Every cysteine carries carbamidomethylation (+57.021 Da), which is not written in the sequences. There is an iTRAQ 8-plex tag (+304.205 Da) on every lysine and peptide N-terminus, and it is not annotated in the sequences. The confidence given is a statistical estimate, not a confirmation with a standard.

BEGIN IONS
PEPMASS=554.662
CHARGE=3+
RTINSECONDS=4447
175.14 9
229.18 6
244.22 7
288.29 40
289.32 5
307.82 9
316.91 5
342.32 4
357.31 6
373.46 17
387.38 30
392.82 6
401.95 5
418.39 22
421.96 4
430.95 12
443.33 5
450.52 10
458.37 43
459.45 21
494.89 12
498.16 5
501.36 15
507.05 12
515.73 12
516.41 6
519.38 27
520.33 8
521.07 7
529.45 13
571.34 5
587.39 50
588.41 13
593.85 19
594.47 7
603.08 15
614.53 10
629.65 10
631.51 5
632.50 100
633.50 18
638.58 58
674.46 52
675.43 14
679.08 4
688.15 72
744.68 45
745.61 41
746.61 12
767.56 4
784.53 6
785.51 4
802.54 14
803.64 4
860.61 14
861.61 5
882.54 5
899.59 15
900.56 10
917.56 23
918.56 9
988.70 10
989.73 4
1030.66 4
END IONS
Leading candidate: LTILDQSEAVIR (prob. 0.99)
Modified residues: only the fixed ones | Share of listed intensity explained: 80% | Backbone bonds with an ion: 11 of 11 | Precursor neutral mass: 1660.964 Da | Residues whose order the peaks leave open: none
Interpreted peaks: y1 175.14, y2 288.29, y3 387.38, y4 458.37, y5 587.39, y6 674.46, y7 802.54, y7 2+ 401.95, y8 917.56, y9 1030.66, y9 2+ 515.73, b1 418.39, b2 519.38, b3 632.50, b4 2+ 373.46, b5 860.61, b5 2+ 430.95, b6 988.70, b6 2+ 494.89, b8 2+ 603.08, b9 2+ 638.58, b10 2+ 688.15, b11 2+ 744.68, y7-H2O 784.53, y7-H2O 2+ 392.82, y8-H2O 2+ 450.52, y9-H2O 2+ 507.05, b2-H2O 501.36, b3-H2O 614.53, b7-H2O 2+ 529.45, b9-H2O 2+ 629.65, b10-H2O 2+ 679.08, b2 iso1 520.33, y5 iso1 588.41, b3 iso1 633.50, y6 iso1 675.43, y7 iso1 803.64, b5 iso1 861.61, y8 iso1 918.56, b6 iso1 989.73

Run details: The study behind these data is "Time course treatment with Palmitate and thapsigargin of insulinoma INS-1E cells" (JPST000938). Sample source (organism): Rattus rattus. Protease used: trypsin. Which instrument and fragmentation? LTQ Orbitrap Velos and CID. Low-resolution MS/MS; allow 0.5 m/z on fragment masses.